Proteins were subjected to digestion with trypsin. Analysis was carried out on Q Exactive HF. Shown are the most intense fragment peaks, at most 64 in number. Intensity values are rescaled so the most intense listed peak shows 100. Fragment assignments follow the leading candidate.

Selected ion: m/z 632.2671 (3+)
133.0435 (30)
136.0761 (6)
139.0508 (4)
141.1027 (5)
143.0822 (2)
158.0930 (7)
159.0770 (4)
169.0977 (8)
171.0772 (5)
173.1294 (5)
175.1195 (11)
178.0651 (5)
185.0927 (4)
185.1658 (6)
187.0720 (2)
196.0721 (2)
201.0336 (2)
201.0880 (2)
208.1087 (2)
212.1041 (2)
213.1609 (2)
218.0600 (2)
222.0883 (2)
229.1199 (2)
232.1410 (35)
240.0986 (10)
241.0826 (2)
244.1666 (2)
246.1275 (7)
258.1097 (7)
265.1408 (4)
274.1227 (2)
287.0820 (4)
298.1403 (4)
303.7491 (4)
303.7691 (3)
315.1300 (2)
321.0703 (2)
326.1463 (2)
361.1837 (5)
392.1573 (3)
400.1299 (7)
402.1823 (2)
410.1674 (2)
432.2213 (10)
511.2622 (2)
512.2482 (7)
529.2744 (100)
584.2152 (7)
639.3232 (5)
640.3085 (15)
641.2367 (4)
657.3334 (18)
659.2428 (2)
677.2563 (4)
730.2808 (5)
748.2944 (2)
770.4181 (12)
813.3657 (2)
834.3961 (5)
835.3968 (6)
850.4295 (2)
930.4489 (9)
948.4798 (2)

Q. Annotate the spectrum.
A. 175.12 [y(1) +R], 232.14 [y(2) +G], 361.18 [y(3) +E], 432.22 [y(4) +A], 529.27 [y(5) +P], 265.14 [y(5)++], 657.33 [y(6) +Q], 770.42 [y(7) +L], 930.45 [y(8) +C(cam)], 258.11 [b(2) +EQ], 677.26 [b(6)], 748.29 [b(7) +A], 158.09 [y(1)-NH3], 511.26 [y(5)-H2O], 512.25 [y(5)-NH3], 639.32 [y(6)-H2O], 640.31 [y(6)-NH3], 240.10 [b(2)-H2O], 241.08 [b(2)-NH3], 400.13 [b(3)-H2O], 659.24 [b(6)-H2O], 730.28 [b(7)-H2O], 141.10 [PA-CO internal], 159.08 [TG internal], 169.10 [PA internal], 187.07 [EG internal], 201.09 [AE internal], 218.06 [GC(cam) internal], 246.13 [C(cam)L-CO internal], 274.12 [C(cam)L internal], 298.14 [PAE internal], 321.07 [C(cam)C(cam) internal], 402.18 [C(cam)LQ internal], 133.04 [immonium C(cam)]

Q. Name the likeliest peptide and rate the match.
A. EQC(cam)TTGAGC(cam)C(cam)LQPAEGR
Match confidence: 0.99

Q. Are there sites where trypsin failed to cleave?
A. No, none.

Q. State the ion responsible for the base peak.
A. m/z 529.2744 is labelled y(5), which refers to the last 5 residues (PAEGR), charge 1+.

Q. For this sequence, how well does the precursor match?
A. Compared with the calculated m/z (632.2662), the error amounts to +1.4 ppm.

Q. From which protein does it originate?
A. Tenascin (TNC, A0A3Q2HD92), residues 138 to 154.